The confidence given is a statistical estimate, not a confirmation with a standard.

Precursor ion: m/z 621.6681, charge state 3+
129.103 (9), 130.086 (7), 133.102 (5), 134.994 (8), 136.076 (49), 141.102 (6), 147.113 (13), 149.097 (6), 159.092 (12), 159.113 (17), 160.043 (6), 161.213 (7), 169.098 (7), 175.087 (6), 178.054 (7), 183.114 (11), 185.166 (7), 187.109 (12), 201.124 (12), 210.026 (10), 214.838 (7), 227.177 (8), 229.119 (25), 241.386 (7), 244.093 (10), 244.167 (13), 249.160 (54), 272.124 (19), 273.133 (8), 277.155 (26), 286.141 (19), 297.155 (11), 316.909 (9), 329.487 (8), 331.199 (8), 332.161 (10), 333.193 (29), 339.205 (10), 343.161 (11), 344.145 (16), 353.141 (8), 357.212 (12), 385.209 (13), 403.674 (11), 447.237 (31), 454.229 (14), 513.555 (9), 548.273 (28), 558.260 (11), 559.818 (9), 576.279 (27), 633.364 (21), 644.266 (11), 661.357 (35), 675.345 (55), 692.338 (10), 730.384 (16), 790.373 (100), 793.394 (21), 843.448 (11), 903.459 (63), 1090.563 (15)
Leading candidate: YILDGVISVIDVENWK
Match probability: 0.99
Alternative assignments: none in contention
Elemental formula: C87H135N19O26 | Theoretical neutral mass: 1861.9826 Da | Precursor error: -0.1 ppm | Intensity explained: 68% | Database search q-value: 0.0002 | Organism: Gibberella zeae | Order taken from the database: Y1-I2, L3-V6, I7-V9
Peak labels: 790.373 y6, 903.459 y7, 675.345 y5, 249.160 a2, 136.076 Y immonium, 661.357 b6, 447.237 y3, 333.193 y2, 576.279 y4, 277.155 b2, 229.119 LD internal, 633.364 a6, 286.141 LDG internal, 272.124 DGV internal, 159.113 SV-CO internal, 344.145 DVE internal, 385.209 LDGV internal, 147.113 y1, 159.092 W immonium, 187.109 SV internal, 201.124 IS internal, 357.212 GVIS internal, 183.114 IS-H2O internal, 343.161 VEN internal, 244.093 EN internal, 129.103 y1-H2O, 227.177 IL internal, 169.098 SV-H2O internal, 130.086 y1-NH3

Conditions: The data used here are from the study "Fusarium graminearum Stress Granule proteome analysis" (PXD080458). The material is from Fusarium graminearum. Conditions of this sample: extract: stress granule-enriched fraction. Digestion of the proteins employed trypsin. The mass spectrometer used for acquisition was Q Exactive.